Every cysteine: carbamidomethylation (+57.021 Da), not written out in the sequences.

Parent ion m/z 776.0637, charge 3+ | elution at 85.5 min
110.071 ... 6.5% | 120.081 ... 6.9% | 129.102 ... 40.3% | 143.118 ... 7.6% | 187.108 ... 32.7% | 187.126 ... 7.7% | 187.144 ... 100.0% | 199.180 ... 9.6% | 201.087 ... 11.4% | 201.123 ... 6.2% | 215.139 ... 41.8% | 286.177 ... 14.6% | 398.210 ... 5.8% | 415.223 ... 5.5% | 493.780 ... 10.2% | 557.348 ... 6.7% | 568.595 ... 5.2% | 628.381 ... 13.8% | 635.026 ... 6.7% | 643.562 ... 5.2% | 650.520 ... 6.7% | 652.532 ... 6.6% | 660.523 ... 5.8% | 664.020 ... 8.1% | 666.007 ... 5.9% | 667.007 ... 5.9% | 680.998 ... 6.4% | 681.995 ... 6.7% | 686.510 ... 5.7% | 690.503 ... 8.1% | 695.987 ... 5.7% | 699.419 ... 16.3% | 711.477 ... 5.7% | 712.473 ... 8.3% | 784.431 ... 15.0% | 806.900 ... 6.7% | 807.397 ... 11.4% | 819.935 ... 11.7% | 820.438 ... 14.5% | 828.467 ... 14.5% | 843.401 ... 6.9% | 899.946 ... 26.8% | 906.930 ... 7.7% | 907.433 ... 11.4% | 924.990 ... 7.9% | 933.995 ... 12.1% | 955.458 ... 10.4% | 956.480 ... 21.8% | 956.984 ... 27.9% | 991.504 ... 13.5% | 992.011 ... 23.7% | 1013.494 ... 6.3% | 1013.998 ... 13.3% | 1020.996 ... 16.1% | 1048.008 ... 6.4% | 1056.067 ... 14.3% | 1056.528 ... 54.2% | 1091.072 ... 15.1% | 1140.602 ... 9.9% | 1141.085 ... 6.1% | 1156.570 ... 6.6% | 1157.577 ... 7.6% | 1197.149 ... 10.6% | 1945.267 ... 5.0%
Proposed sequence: TLAEINANRADAEEEAATRIPA
Reliability: almost certain, 99%
Formula: C96H160N30O37; Monoisotopic mass: 2325.1561 Da; Source protein: Cytoplasmic dynein 1 intermediate chain 2 (DYNC1I2, Q13409); Location: 617-638; Taxon: Homo sapiens; Measured neutral mass: 2325.169 Da
Labelled peaks: y2 = 187.108, y5 = 557.348, y6 = 628.381, y7 = 699.419, y8 = 828.467, y11 = 1157.577, y15 2+ = 807.397, y17 2+ = 899.946, y18 2+ = 956.480, y19 2+ = 1020.996, y20 2+ = 1056.528, b2 = 215.139, b3 = 286.177, b4 = 415.223, b19 2+ = 1013.998, y20-NH3 2+ = 1048.008, a2 = 187.144, internal-AE = 201.087, y18 2+ isotope = 956.984

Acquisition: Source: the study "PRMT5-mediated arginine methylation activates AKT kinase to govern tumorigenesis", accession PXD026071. Species: Homo sapiens. Conditions of this sample: strain: HEK293T; material: cells; genotype: HA-AKT1 overexpression; time: 48 h post transfection; extract: HA immunoprecipitation, AKT1 gel band. Digestion enzyme: trypsin. The spectra come from Orbitrap Fusion Lumos, and fragmentation was by HCD.